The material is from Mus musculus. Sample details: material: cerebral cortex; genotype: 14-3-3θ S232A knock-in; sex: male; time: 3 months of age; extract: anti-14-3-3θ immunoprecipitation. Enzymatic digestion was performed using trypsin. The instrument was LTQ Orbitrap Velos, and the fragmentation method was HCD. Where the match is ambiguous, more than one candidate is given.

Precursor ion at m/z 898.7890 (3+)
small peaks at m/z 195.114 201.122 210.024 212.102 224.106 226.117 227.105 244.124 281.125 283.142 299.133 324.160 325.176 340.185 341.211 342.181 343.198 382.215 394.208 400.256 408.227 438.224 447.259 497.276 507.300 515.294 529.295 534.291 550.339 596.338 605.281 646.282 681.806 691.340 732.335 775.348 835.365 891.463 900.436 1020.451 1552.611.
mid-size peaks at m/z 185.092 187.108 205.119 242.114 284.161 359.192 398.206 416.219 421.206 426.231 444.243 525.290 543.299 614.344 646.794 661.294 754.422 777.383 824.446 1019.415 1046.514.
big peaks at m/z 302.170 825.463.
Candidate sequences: {"VDKTVAPSTC[Carbamidomethyl]SKPTC[Carbamidomethyl]PPPELLGGPSV": "highly likely"}
Modifications: carbamidomethylation on C10 and carbamidomethylation on C15; Formula: C116H192N30O39S2; Calculated monoisotopic mass: 2693.3404 Da; Precursor error: +1.8 ppm; Intensity explained: 37%; Bonds covered: 8 of 25; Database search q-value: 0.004; Precursor neutral mass: 2693.345 Da; Termini: one end was not made by the enzyme; Residues the ladder does not order: V1-K3, V5-A6, P7-L20, S25-V26
Explained peaks:
m/z 205.12: y2
m/z 302.17: y3
m/z 359.19: y4
m/z 416.22: y5
m/z 529.30: y6
m/z 343.20: b3
m/z 444.24: b4
m/z 614.34: b6
m/z 284.16: y3-H2O
m/z 398.21: y5-H2O
m/z 426.23: b4-H2O
m/z 596.34: b6-H2O
m/z 187.11: a2
m/z 212.10: internal GGP
m/z 242.11: internal GPS
m/z 299.13: internal GGPS
m/z 340.19: internal PEL
m/z 400.26: internal KTVA
m/z 421.21: internal PPPE
m/z 534.29: internal PPPEL
m/z 661.29: internal PSTC[Carbamidomethyl]SK